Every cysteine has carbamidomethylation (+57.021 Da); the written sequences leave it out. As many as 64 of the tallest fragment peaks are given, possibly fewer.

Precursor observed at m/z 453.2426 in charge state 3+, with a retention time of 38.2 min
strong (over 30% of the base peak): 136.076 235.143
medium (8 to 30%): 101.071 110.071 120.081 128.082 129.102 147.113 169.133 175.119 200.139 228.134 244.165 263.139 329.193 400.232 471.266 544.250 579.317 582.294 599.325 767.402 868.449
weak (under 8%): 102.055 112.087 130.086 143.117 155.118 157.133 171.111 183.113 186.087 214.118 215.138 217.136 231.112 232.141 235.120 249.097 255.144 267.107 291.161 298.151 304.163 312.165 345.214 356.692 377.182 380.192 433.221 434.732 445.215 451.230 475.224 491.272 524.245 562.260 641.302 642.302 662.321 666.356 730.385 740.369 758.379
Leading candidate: YVNLTTSPHTPK
Probability: 99%
Modified residues: none | Chemical formula: C61H96N16O19 | Theoretical neutral mass: 1356.7038 Da | Precursor mass error: +1.6 ppm | Explained intensity: 52% | Bond coverage: 8 of 11 | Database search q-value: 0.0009 | Neutral mass: 1356.706 Da
Peaks accounted for:
imm. H 110.071
y1-H2O 129.102
y1-NH3 130.086
imm. Y 136.076
y1 147.113
int NL-CO 200.139
int VN 214.118
int LT 215.138
int NL 228.134
int PH 235.120
a2 235.143
y2 244.165
b2 263.139
y3 345.214
b3 377.182
int PHTP 433.221
y8++ 434.732
y9++ 491.272
y6 666.356
y7 767.402
y8 868.449

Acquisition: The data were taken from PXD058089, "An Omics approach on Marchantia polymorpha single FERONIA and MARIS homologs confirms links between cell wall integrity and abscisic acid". Derived from Marchantia polymorpha. Sample details: run type: fraction series; material: thallus with rhizoids; pooled conditions: Tak-1, Tak-2, Mpfer-1, Mpmri-1; extract: strong cation exchange fractionation; fraction: SCX fraction 8. Proteins were cut into peptides with trypsin. Measured on Q Exactive Plus (HCD).